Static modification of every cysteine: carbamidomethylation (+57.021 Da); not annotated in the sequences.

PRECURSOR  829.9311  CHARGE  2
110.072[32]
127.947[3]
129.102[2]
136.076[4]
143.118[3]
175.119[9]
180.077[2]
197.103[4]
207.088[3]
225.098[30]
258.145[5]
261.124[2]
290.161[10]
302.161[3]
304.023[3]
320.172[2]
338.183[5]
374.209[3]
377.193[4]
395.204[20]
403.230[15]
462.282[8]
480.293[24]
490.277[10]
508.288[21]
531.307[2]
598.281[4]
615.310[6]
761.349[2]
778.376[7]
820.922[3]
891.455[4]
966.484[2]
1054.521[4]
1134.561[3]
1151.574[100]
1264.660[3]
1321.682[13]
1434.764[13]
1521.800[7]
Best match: HSLGIPYIYPDVER, almost certain
Mods: none | Elemental formula: C77H115N19O22 | Precursor mass error: +0.7 ppm | Share of listed intensity explained: 89% | Backbone bonds with an ion: 11 of 13 | Residues whose order the peaks leave open: P10-D11, V12-E13
Interpreted peaks: 110.07 imm(H) | 136.08 imm(Y) | 175.12 y1 | 197.10 a2 | 207.09 b2-H2O | 225.10 b2 | 258.15 internal-SLG | 261.12 internal-PY | 320.17 b3-H2O | 338.18 b3 | 374.21 internal-IPY | 377.19 b4-H2O | 395.20 b4 | 403.23 y3 | 480.29 a5 | 490.28 b5-H2O | 508.29 b5 | 598.28 y5-NH3 | 615.31 y5 | 761.35 y6-NH3 | 778.38 y6 | 820.92 parent-H2O^2 | 891.46 y7 | 1054.52 y8 | 1151.57 y9 | 1264.66 y10 | 1321.68 y11 | 1434.76 y12 | 1521.80 y13

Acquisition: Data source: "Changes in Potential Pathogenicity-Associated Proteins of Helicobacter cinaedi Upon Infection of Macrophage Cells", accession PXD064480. This sample is of Helicobacter cinaedi CCUG 18818 = ATCC BAA-847 origin. Conditions of this sample: strain: ATCC BAA-847. Protease: trypsin. The mass spectrometer was Q Exactive HF.